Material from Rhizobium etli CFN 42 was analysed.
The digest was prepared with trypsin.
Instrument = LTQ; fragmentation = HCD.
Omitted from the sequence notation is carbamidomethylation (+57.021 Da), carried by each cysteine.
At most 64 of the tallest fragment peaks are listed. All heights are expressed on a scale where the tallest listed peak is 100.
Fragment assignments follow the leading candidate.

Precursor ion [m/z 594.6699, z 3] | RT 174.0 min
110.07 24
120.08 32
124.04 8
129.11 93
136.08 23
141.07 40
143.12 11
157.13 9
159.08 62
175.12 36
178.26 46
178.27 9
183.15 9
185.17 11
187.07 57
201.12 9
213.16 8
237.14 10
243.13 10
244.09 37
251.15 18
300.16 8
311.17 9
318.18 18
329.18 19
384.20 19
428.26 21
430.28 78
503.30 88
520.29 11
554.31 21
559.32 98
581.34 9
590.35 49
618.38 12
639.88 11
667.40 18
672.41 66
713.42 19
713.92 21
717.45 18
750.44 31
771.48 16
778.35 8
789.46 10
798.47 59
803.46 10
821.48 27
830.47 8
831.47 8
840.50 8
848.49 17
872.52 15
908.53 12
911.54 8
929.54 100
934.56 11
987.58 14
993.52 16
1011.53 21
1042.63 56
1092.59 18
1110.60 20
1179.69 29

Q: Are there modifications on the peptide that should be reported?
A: No, nothing to report.

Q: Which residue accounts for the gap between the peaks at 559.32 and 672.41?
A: Between the peaks lies a gap of 113.09, matching leucine or isoleucine (L/I), for which the residue mass is 113.08.

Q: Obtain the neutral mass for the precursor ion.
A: It comes to 1780.988 Da, via (m/z − 1.00728) × 3.

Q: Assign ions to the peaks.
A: 929.54 is y9, 559.32 is y5, 430.28 is y4, 672.41 is y6, 159.08 is a2, 798.47 is y15++, 187.07 is b2, 1042.63 is y10, 590.35 is y11++, 244.09 is b3, 175.12 is y1, 120.08 is Imm-F, 1179.69 is y11, 110.07 is Imm-H, 713.92 is y13++ iso1, 1011.53 is b10, 1110.60 is b11, 384.20 is int. FVH, 713.42 is y13++, 318.18 is int. GLF, 1092.59 is b11-H2O, 251.15 is int. HL, 993.52 is b10-H2O, 771.48 is y7, 872.52 is y8, 639.88 is y12++, 185.17 is int. VI-CO, 243.13 is int. IE, 789.46 is y15-H2O++, 237.14 is int. VH, 201.12 is int. TV, 581.34 is y11-H2O++, 213.16 is int. VI, 300.16 is int. EGL

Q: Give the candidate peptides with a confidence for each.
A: GEGLFVHLGTVIEGVVR, very strong

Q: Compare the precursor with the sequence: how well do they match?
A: Against the calculated m/z of 594.6685, the error is +2.4 ppm.